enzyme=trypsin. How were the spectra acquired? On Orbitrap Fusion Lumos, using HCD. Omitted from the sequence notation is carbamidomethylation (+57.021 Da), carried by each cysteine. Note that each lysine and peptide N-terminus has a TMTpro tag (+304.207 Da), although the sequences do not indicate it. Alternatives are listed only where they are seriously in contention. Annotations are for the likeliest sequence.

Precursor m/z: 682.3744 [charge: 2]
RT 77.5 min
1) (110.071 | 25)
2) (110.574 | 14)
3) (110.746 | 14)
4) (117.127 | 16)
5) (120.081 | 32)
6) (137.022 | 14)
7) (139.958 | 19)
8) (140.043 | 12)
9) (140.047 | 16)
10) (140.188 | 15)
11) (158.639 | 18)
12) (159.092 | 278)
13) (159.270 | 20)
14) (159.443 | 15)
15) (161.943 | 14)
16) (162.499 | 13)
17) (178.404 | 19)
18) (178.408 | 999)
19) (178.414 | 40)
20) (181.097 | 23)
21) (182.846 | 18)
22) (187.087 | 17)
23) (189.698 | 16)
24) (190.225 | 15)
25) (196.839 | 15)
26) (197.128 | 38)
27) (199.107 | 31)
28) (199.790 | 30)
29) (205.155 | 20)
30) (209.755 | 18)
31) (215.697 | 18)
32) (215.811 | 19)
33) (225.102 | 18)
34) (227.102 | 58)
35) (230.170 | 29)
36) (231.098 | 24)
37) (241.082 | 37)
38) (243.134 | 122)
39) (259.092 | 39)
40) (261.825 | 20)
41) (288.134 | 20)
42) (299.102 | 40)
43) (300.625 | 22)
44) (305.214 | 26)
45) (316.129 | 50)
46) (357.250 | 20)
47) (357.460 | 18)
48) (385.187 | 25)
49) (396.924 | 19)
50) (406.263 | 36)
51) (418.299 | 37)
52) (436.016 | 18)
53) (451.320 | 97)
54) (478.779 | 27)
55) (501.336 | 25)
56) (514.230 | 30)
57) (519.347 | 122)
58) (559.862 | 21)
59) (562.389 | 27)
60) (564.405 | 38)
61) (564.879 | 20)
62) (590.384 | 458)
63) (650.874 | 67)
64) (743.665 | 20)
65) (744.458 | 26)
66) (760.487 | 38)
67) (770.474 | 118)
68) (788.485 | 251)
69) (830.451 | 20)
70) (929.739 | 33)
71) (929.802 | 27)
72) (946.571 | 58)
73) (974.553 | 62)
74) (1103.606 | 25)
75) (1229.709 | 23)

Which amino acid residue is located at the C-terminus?
L/I, that is, leucine or isoleucine.

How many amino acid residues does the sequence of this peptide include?
The peptide has 9 residues.

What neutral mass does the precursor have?
Computed: 1362.734 Da. Method: (m/z − 1.00728) × 2.

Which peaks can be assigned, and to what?
m/z 159.092: immonium W
m/z 243.134: y2-H2O
m/z 305.214: cleaved tag
m/z 385.187: int. PTW
m/z 406.263: b1
m/z 501.336: b2-H2O
m/z 514.230: int. PTWE
m/z 519.347: b2
m/z 562.389: a3
m/z 590.384: b3
m/z 760.487: a5
m/z 770.474: b5-H2O
m/z 788.485: b5
m/z 1103.606: b7

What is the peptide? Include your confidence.
TLAPTWEEL (confidence 98%)

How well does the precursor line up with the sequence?
The mass error is -1.0 ppm, as the calculated m/z is 682.3751.

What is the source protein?
Thioredoxin domain-containing protein 5 (TXNDC5, Q8NBS9), residues 355 to 363.

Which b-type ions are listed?
b1, b2, b3, b5 and b7.

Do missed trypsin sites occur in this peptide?
Missed cleavages: none.